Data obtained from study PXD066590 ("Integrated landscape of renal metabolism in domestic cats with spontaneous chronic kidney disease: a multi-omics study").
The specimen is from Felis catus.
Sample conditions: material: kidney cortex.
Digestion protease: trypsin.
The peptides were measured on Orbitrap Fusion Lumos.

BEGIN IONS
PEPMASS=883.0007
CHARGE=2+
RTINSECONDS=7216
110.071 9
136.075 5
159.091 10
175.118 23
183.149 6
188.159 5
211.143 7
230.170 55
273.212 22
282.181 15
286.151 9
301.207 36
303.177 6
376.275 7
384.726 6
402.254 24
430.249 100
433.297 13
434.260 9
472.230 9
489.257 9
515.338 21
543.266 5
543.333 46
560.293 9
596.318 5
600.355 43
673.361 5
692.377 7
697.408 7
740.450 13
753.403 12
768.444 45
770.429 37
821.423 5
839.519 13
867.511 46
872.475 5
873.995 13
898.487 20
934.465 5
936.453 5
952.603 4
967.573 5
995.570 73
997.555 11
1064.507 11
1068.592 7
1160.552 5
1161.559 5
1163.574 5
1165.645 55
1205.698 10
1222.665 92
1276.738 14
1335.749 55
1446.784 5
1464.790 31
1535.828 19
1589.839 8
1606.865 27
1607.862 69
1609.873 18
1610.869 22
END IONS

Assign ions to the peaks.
{"175.118": "y1+", "303.177": "y2+", "489.257": "y3+", "560.293": "y4+", "770.429": "y6+", "898.487": "y7+", "997.555": "y8+", "1068.592": "y9+", "1165.645": "y10+", "1222.665": "y11+", "1335.749": "y12+", "1464.790": "y13+", "301.207": "b1+", "430.249": "b2+", "543.333": "b3+", "600.355": "b4+", "697.408": "b5+", "768.444": "b6+", "867.511": "b7+", "995.570": "b8+", "1205.698": "b10+", "1276.738": "b11+", "286.151": "y2-NH3+", "472.230": "y3-NH3+", "543.266": "y4-NH3+", "753.403": "y6-NH3+", "1446.784": "y13-H2O+", "273.212": "a1+", "402.254": "a2+", "515.338": "a3+", "740.450": "a6+", "839.519": "a7+", "967.573": "a8+", "873.995": "p-H2O++", "183.149": "internal-PL-CO", "211.143": "internal-PL", "282.181": "internal-PLA", "596.318": "internal-PLAWQ", "159.091": "imm. W", "230.170": "whole tag"}

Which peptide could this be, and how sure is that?
[TMT6plex]-AELGPAVQPLAWQR
Posterior probability: 99%

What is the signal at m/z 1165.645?
Ion: y10+. m/z: 1165.645. Corresponds to the last 10 residues (PAVQPLAWQR), charge 1+.

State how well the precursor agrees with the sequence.
The theoretical m/z is 883.0015, which gives an error of -1.0 ppm.

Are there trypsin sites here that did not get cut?
Count: 0.